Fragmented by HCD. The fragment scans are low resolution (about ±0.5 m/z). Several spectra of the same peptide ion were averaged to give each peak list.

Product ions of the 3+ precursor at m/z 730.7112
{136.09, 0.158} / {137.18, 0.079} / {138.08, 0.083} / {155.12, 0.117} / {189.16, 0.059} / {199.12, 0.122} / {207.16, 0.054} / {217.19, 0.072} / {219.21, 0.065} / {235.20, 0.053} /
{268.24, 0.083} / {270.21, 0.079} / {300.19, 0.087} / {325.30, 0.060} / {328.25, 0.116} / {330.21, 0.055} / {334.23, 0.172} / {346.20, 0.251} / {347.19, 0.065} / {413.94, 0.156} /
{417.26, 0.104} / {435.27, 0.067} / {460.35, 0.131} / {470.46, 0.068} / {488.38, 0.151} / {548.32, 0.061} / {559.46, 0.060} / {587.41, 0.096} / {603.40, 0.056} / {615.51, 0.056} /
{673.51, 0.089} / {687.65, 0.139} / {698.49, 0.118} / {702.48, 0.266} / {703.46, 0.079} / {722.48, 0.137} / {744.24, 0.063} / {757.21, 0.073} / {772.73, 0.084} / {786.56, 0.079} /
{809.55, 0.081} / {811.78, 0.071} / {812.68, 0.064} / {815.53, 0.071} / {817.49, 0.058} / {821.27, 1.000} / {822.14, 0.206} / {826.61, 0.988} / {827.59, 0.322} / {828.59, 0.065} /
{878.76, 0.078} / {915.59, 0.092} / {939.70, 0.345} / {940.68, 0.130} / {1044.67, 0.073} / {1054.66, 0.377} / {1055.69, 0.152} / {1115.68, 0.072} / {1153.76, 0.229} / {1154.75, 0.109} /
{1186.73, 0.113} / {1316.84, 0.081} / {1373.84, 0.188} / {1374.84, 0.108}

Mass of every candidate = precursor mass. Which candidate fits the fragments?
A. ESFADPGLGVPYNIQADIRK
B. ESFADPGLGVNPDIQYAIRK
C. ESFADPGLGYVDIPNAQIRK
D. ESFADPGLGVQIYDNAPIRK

C, which is ESFADPGLGYVDIPNAQIRK.

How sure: 0.99
Peak annotations: 615.51 y5, 826.61 y7, 413.94 y7(2+), 939.70 y8, 470.46 y8(2+), 1054.66 y9, 1153.76 y10, 1316.84 y11, 1373.84 y12, 687.65 y12(2+), 744.24 y13(2+), 772.73 y14(2+), 821.27 y15(2+), 878.76 y16(2+), 217.19 b2, 435.27 b4, 817.49 b8, 809.55 y7-NH3, 199.12 b2-H2O, 346.20 b3-H2O, 417.26 b4-H2O, 722.48 b14-H2O(2+), 189.16 a2, 136.09 immonium Y, 827.59 y7+i, 940.68 y8+i, 1055.69 y9+i, 1154.75 y10+i, 1374.84 y12+i